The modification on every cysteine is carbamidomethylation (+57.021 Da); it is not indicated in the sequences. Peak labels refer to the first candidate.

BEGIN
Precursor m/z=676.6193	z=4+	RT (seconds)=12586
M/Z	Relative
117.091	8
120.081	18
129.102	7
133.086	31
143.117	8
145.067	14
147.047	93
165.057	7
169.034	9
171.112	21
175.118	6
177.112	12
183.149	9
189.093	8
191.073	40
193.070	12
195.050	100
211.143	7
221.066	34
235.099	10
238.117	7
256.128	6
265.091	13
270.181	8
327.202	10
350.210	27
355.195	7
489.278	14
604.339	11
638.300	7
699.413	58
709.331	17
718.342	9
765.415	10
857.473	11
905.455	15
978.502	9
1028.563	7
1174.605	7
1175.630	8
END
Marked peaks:
175.118,y(1)+ +R
489.278,y(4)+ +SNI
699.413,y(6)+ +PI
350.210,y(6)++
1028.563,y(9)+ +TDI
1175.630,y(10)+ +F
765.415,y(14)++
171.112,b(2)+ +AV
270.181,b(3)+ +V
978.502,b(11)+
604.339,b(7)-H2O+
143.117,a(2)+
238.117,internal-PTG-H2O
256.128,internal-PTG
355.195,internal-VPTG
120.081,imm(F)
Best match: AVVPPTGPGMAPVPTGVFTDIPISNIR
Est. probability: 0.90
Modifications: none
Chemical formula: C123H199N31O35S
Monoisotopic mass: 2702.4466 Da
Bonds covered: 9 of 26
Neutral mass: 2702.448 Da

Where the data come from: Sample species: Homo sapiens. Sample details: material: colorectal tissue, microdissected cells (FFPE); clinical group: normal mucosa. Fragmentation was carried out by HCD.